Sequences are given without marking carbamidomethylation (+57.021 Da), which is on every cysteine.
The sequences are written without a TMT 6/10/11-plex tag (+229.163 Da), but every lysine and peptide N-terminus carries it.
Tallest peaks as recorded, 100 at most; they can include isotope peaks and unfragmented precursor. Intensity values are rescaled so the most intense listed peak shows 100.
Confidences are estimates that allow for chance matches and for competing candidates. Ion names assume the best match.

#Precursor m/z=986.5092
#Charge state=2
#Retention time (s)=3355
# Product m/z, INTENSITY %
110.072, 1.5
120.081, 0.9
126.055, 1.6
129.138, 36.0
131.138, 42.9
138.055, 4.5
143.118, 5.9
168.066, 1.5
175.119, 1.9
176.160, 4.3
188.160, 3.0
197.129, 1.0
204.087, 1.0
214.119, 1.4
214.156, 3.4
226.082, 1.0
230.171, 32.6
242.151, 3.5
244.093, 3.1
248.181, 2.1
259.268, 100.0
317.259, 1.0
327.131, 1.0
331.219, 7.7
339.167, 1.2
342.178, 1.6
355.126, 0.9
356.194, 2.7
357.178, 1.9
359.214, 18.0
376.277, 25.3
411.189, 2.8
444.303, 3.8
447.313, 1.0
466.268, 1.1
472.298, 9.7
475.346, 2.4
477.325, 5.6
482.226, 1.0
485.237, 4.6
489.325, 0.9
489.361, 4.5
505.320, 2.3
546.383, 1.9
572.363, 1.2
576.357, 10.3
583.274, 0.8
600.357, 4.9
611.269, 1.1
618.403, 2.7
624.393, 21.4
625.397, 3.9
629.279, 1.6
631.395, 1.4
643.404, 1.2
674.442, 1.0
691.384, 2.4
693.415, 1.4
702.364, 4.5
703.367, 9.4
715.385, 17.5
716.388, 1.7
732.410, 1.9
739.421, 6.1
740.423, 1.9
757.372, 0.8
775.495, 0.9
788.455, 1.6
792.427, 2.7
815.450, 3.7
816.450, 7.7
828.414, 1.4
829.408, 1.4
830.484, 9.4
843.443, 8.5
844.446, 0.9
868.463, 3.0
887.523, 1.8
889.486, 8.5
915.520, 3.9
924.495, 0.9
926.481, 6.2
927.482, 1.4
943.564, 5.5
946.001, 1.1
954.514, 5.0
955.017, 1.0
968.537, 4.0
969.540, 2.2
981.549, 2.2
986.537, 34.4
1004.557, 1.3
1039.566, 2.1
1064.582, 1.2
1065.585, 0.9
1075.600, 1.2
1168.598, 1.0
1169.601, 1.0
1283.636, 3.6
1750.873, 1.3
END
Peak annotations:
y1 376.28
y2 477.33
y3 624.39
y4 739.42
y5 868.46
y6 981.55
b1 359.21
b2 472.30
b3 600.36
b4 715.39
b5 843.44
y7-CH4SO 1064.58
b6-CH4SO 926.48
b7-CH4SO 1039.57
b9-CH4SO 1283.64
a1 331.22
a2 444.30
a3 572.36
a5 815.45
int IQD 357.18
int IQDQ 485.24
F immonium 120.08
intact tag 230.17
reporter 129.14
reporter 131.14
y3 M+1 625.40
b4 M+1 716.39
y4 M+1 740.42
a5 M+1 816.45
b5 M+1 844.45
b6-CH4SO M+1 927.48
y7-CH4SO M+1 1065.59
Proposed peptide: EIQDQM(ox)IEN(deam)FTK via the M+1 peak (fairly high)
PTMs: oxidation on M6 and deamidation on N9
Share of listed intensity explained: 49%
Cleavages seen: 11 of 11
Source protein: Catalase X (katX, P94377)
Protein positions: 489-500
Taxon: Bacillus subtilis
Measured neutral mass: 1971.004 Da (M+1 peak)
Order taken from the database: none

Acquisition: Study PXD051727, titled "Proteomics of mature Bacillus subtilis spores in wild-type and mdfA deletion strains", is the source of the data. Organism: Bacillus subtilis PY79. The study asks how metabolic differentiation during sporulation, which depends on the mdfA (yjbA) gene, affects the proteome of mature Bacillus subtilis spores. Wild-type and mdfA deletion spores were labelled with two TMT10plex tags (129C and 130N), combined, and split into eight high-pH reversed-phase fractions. Conditions of this sample: strain: PY79; material: mature spores; extract: high pH reversed-phase peptide fraction; fraction: 1. Digest: trypsin. Recorded on Orbitrap Fusion.